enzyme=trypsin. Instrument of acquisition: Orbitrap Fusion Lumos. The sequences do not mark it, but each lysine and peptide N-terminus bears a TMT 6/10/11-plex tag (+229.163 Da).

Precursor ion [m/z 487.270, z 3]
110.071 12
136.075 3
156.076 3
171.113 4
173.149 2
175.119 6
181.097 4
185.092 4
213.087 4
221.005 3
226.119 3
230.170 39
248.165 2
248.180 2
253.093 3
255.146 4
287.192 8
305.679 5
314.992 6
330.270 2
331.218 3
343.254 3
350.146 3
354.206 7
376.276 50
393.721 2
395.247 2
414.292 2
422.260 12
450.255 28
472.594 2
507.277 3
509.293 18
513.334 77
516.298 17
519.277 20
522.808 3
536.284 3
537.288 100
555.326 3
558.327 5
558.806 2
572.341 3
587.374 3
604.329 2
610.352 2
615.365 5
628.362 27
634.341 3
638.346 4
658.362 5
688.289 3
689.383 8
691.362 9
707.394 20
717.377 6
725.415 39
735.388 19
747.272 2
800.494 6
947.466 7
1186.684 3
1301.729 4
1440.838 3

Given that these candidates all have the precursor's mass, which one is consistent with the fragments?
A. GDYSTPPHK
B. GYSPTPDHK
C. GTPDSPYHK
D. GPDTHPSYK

Candidate B.

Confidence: confident, 99%
Assignments:
  110.071 imm H
  136.075 imm Y
  185.092 int. SP
  213.087 int. PD
  230.170 intact tag
  253.093 int. DH
  287.192 b1
  305.679 y3-H2O^2
  350.146 int. PDH
  354.206 y4-H2O^2
  376.276 y1
  422.260 a2
  450.255 b2
  509.293 a3
  513.334 y2
  519.277 b3-H2O
  537.288 b3
  610.352 y3-H2O
  628.362 y3
  634.341 b4
  707.394 a5
  717.377 b5-H2O
  725.415 y4
  735.388 b5
  947.466 b7